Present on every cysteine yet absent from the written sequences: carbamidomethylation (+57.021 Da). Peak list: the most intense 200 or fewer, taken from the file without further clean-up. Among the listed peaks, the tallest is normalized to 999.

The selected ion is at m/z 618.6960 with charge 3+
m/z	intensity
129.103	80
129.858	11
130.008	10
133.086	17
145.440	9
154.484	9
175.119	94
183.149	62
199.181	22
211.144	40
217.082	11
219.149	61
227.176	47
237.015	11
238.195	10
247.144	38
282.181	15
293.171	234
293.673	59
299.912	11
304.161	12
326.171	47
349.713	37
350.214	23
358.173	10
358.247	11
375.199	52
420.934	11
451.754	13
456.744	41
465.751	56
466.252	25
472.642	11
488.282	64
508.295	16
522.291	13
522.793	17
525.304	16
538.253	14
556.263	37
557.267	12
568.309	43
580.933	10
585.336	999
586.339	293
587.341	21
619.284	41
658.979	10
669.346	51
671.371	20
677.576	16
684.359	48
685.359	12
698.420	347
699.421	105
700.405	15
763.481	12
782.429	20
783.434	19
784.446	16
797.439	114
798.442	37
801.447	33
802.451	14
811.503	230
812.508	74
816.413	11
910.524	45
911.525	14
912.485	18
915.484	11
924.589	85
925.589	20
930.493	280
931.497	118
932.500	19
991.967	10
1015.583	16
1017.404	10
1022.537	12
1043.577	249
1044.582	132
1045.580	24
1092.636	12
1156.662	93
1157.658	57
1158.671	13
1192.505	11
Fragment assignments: 175.119 is y1 +R, 304.161 is y2 +E, 375.199 is y3 +A, 488.282 is y4 +L, 585.336 is y5 +P, 293.171 is y5++, 698.420 is y6 +L, 349.713 is y6++, 811.503 is y7 +I, 924.589 is y8 +L, 247.144 is b2 +FV, 700.405 is b6, 801.447 is b7 +T, 930.493 is b8 +E, 465.751 is b8++, 1043.577 is b9 +L, 522.291 is b9++, 1156.662 is b10 +I, 358.173 is y3-NH3, 568.309 is y5-NH3, 912.485 is b8-H2O, 456.744 is b8-H2O++, 219.149 is a2, 1015.583 is a9, 183.149 is internal-PL-CO, 199.181 is internal-LI-CO, 211.144 is internal-PL, 217.082 is internal-DT, 227.176 is internal-LI, 282.181 is internal-PLA, 326.171 is internal-PLD, 556.263 is internal-PLDTE, 669.346 is internal-PLDTEL, 293.673 is y5++ isotope, 350.214 is y6++ isotope, 466.252 is b8++ isotope, 522.793 is b9++ isotope, 557.267 is internal-PLDTE isotope, 586.339 is y5 isotope, 587.341 is y5 2nd isotope, 699.421 is y6 isotope, 802.451 is b7 isotope, 812.508 is y7 isotope, 925.589 is y8 isotope, 931.497 is b8 isotope, 932.500 is b8 2nd isotope, 1044.582 is b9 isotope, 1045.580 is b9 2nd isotope, 1157.658 is b10 isotope, 1158.671 is b10 2nd isotope
Likeliest peptide: FVKPLDTELILPLAER
Reliability: firm, 99%
Modifications: none | Formula: C87H144N20O24 | Calculated mass: 1853.0662 Da | Precursor error: -0.0 ppm | Matched intensity: 85% | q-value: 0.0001 | Source protein: 1-deoxy-D-xylulose-5-phosphate synthase (dxs, P73067) | Measured neutral mass: 1853.066 Da | Order taken from the database: F1-V2, K3-D6

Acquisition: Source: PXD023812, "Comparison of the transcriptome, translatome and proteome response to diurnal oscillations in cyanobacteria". Material from Synechocystis sp. PCC 6803 substr. GT-I was analysed. The sample: strain: PCC 6803 substrain GT-I; material: cells; medium: BG-11; setting: turbidostat photobioreactor, artificial day-night light regime, 7% CO2. Peptides were generated by digestion with trypsin. MS instrument: Q Exactive HF | fragmentation: HCD.